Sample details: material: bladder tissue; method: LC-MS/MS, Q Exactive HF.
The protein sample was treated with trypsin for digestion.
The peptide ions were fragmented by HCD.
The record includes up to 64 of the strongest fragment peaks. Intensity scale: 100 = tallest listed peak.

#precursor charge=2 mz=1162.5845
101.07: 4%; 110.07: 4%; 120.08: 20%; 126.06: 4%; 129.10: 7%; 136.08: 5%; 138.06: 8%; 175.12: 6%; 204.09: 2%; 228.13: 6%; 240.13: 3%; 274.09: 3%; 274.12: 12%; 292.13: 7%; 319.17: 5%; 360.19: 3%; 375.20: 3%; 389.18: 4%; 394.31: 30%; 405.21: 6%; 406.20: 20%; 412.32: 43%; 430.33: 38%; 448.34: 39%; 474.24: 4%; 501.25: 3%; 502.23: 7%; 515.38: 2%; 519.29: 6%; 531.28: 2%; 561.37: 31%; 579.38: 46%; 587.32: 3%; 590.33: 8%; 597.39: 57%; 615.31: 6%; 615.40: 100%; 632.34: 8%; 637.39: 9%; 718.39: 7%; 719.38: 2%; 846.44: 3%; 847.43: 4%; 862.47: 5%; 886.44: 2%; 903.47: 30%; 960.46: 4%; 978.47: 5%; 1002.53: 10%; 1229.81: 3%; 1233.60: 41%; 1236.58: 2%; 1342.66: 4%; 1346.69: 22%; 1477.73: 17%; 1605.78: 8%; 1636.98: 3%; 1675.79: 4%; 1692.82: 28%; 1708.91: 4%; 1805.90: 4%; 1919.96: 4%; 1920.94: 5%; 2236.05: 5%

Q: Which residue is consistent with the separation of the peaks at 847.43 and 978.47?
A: The gap amounts to 131.04; the matching residue is methionine (M) at residue mass 131.04.

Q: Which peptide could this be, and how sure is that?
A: GSFINISQMIAC[+57.0215]VGQQAISGSR, fairly high

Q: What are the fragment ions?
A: 175.12 (y1), 319.17 (y3), 406.20 (y4), 519.29 (y5), 590.33 (y6), 718.39 (y7), 846.44 (y8), 903.47 (y9), 1002.53 (y10), 1233.60 (y12), 1346.69 (y13), 1477.73 (y14), 1605.78 (y15), 1692.82 (y16), 1919.96 (y18), 292.13 (b3), 405.21 (b4), 632.34 (b6), 847.43 (b8), 978.47 (b9), 389.18 (y4-NH3), 886.44 (y9-NH3), 1675.79 (y16-NH3), 274.12 (b3-H2O), 501.25 (b5-H2O), 502.23 (b5-NH3), 615.31 (b6-NH3), 375.20 (int. FIN), 101.07 (imm Q), 120.08 (imm F)

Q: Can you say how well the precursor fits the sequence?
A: The expected m/z is 1162.5779, making the error +5.7 ppm.

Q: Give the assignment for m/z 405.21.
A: At m/z 405.21 the ion is b4, which denotes the first 4 residues (GSFI), charge 1+.

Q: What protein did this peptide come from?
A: DNA-directed RNA polymerase III subunit RPC1 (POLR3A, O14802), residues 787 to 808.

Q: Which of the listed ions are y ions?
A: y1, y3, y4, y5, y6, y7, y8, y9, y10, y12, y13, y14, y15, y16 and y18.